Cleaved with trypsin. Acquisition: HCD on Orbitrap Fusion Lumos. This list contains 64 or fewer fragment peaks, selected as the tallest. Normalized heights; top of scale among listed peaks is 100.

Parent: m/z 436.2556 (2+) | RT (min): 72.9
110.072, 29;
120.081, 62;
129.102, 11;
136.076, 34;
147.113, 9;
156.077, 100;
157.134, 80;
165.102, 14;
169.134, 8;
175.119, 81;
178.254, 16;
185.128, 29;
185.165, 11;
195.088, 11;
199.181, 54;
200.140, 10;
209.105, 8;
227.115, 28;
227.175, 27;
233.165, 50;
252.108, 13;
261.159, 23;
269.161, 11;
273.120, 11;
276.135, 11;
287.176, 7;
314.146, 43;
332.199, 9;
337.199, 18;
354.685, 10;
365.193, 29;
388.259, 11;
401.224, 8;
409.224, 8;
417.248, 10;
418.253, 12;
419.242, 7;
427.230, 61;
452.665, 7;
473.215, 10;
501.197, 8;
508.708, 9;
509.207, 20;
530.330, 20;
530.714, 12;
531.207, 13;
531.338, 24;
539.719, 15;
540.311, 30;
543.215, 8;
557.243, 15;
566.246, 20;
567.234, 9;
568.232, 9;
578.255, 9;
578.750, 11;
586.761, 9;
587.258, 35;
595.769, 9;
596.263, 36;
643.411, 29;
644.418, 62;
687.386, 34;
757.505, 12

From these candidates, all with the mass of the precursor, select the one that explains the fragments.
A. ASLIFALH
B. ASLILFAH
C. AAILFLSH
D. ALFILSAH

ALFILSAH, option D.

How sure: firm, 99%
Fragment assignments: immonium H (110.072), immonium F (120.081), y1 (156.077), a2 (157.134), b2 (185.128), y2-H2O (209.105), y2 (227.115), y3 (314.146), b3 (332.199), y4-H2O (409.224), y4 (427.230), y5 (540.311), y6 (687.386)